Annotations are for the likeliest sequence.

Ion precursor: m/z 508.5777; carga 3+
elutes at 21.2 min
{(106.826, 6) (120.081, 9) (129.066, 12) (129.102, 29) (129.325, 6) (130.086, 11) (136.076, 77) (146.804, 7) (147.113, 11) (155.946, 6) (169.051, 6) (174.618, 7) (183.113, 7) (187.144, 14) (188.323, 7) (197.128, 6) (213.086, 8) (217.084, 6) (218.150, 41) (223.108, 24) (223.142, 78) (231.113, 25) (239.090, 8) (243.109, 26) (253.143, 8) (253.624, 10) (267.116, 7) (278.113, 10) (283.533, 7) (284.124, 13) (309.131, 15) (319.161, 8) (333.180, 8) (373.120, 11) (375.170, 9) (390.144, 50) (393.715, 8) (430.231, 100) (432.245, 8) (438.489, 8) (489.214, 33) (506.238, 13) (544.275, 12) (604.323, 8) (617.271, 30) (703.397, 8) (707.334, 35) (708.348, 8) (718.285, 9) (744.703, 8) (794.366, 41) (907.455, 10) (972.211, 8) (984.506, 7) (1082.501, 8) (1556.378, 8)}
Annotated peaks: 430.231 = y4, 136.076 = immonium Y, 390.144 = b3, 218.150 = y2, 794.366 = y7, 707.334 = y6, 489.214 = b4, 617.271 = b5, 129.102 = y1-H2O, 243.109 = b2, 284.124 = int(PDA), 544.275 = y5, 130.086 = y1-NH3, 373.120 = b3-NH3, 147.113 = y1, 907.455 = y8, 278.113 = int(YN), 375.170 = int(QM[+15.9949]V), 333.180 = y3, 213.086 = int(PD)
Top hit: NQM[+15.9949]VQISYNPDAK, probability 99%
Formula: C64H102N18O23S; Theoretical neutral mass: 1522.7086 Da; Share of listed intensity explained: 59%; Bonds covered: 11 of 12; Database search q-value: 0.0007; Protein match: Membrane protein (CD630_13770, Q18BP9); Organism: Clostridioides difficile; Observed mass: 1522.711 Da

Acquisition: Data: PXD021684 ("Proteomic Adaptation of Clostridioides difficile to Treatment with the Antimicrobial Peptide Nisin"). Biological source: Clostridioides difficile 630. Recorded for this sample: strain: 630Δerm; genotype: wild type; material: cells; medium: brain heart infusion; treatment: none (control, before nisin); time: 0 min; extract: membrane fraction; method: Q Exactive, top10 DDA. Peptides were generated by digestion with trypsin. Precursor fragmentation: HCD.